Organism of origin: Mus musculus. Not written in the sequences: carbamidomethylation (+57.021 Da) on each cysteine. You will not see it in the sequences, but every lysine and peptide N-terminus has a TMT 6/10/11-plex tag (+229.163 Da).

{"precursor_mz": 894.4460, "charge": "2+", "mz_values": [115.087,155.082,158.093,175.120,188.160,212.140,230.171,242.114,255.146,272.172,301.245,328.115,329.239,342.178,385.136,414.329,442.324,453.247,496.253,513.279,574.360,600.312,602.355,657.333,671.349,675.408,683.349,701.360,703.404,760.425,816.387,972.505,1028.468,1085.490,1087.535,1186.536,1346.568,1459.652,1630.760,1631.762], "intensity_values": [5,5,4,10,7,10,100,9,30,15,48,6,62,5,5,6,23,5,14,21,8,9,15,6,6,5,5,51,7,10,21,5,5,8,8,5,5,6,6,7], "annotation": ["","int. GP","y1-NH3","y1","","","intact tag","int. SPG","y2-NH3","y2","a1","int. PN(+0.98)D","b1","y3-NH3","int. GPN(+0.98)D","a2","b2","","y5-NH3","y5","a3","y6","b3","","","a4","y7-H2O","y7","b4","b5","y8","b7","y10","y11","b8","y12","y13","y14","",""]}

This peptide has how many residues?
15 residues.

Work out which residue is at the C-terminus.
The residue is arginine (R).

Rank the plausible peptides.
VICTGPN(+0.98)DTSPGSPR (0.99)